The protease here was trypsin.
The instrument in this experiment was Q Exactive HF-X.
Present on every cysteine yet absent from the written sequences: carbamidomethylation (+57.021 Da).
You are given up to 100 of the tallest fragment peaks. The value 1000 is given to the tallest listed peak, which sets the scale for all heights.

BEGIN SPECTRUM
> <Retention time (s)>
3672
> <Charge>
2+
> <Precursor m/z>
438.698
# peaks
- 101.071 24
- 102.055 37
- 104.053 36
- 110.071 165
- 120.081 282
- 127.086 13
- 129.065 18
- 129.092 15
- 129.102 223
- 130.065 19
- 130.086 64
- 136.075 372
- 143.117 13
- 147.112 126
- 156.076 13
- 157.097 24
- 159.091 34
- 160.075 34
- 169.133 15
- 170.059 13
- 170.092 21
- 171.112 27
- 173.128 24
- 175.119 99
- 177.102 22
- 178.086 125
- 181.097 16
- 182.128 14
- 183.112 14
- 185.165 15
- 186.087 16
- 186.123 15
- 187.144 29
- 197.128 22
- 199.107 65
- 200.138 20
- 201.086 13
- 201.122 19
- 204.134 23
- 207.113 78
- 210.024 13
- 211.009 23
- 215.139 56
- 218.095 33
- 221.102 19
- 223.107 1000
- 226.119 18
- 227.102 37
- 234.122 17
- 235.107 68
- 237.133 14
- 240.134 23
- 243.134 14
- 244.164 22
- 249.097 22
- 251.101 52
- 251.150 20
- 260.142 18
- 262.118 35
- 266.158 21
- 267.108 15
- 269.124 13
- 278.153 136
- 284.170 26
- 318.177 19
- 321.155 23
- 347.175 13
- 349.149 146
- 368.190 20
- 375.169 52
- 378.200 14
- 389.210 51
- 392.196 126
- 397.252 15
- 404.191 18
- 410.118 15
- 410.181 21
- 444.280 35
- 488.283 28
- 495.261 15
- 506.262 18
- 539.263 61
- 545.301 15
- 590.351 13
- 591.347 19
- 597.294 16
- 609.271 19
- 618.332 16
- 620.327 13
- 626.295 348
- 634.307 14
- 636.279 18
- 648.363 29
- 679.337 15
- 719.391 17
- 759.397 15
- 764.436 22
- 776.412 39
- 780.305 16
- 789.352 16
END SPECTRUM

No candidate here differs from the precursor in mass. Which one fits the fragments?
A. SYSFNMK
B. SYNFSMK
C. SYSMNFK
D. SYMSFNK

Candidate A. Matched b and y ions: 7 for A, 5 for B, 5 for C and 5 for D.

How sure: 0.99
Peak assignments:
104.053: Imm-M
120.081: Imm-F
129.102: y(1)-H2O
130.086: y(1)-NH3
136.075: Imm-Y
147.112: y(1)
207.113: int(SF-CO)
223.107: a(2)
234.122: int(FN-CO)
235.107: int(SF)
251.101: b(2)
260.142: y(2)-H2O
262.118: int(FN)
278.153: y(2)
349.149: int(SFN)
375.169: y(3)-NH3
392.196: y(3)
539.263: y(4)
609.271: y(5)-NH3
626.295: y(5)
789.352: y(6)